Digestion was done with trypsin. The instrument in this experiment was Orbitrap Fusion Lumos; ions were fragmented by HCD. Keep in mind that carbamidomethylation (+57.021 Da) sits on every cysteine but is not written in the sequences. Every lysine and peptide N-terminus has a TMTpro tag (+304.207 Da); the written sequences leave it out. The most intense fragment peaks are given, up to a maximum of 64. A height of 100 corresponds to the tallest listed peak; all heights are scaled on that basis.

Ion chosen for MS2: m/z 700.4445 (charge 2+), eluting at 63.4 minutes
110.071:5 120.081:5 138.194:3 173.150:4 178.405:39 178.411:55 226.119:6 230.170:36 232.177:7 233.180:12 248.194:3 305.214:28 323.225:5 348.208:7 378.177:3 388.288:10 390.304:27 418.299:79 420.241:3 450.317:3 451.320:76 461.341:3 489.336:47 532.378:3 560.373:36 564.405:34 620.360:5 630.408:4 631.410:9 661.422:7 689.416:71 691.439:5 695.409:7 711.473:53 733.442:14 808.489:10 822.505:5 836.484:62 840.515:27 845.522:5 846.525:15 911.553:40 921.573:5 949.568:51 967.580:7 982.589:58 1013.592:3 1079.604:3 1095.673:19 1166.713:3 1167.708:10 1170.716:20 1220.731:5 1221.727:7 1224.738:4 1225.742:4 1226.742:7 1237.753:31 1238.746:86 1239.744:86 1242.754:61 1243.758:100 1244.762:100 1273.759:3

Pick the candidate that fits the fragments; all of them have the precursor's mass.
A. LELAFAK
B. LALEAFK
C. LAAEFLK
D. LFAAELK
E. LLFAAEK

Choice C (LAAEFLK).

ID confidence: 0.99
Assigned peaks: 418.299 b1, 451.320 y1, 689.416 b4, 836.484 b5, 982.589 y6, 711.473 y3, 949.568 b6, 489.336 b2, 911.553 y5, 560.373 b3, 564.405 y2, 305.214 whole tag, 390.304 a1, 840.515 y4, 808.489 a5, 661.422 a4, 691.439 prec-18(2+), 120.081 immonium F, 921.573 a6, 822.505 y4-18, 532.378 a3, 461.341 a2